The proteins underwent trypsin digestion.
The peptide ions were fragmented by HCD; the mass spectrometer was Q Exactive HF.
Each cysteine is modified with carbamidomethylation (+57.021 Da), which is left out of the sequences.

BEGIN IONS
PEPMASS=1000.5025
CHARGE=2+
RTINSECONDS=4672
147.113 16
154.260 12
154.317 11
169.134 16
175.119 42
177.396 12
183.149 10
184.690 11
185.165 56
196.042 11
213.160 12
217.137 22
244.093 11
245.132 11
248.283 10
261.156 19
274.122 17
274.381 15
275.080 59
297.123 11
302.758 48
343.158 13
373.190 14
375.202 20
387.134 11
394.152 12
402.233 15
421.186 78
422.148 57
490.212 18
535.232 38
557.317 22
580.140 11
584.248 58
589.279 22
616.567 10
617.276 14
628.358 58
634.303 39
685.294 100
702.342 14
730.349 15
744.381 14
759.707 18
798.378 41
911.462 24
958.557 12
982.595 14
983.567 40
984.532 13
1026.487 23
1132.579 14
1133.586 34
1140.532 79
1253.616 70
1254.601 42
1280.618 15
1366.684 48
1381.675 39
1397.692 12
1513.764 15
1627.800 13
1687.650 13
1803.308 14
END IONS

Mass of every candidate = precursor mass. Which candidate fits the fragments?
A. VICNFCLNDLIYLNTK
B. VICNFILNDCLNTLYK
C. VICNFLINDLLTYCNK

Best fit: C

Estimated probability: 0.99
Peaks accounted for: 685.294 y5 | 1140.532 y9 | 421.186 y3 | 1253.616 y10 | 275.080 internal-CN | 584.248 y4 | 422.148 internal-CNF | 185.165 a2 | 1366.684 y11 | 798.378 y6 | 634.303 b5 | 535.232 internal-ICNF | 911.462 y7 | 1026.487 y8 | 375.202 internal-NFL | 261.156 y2 | 274.122 internal-IC | 147.113 y1 | 1513.764 y12 | 730.349 b6-NH3 | 373.190 b3 | 617.276 b5-NH3 | 1627.800 y13 | 343.158 internal-IND | 213.160 b2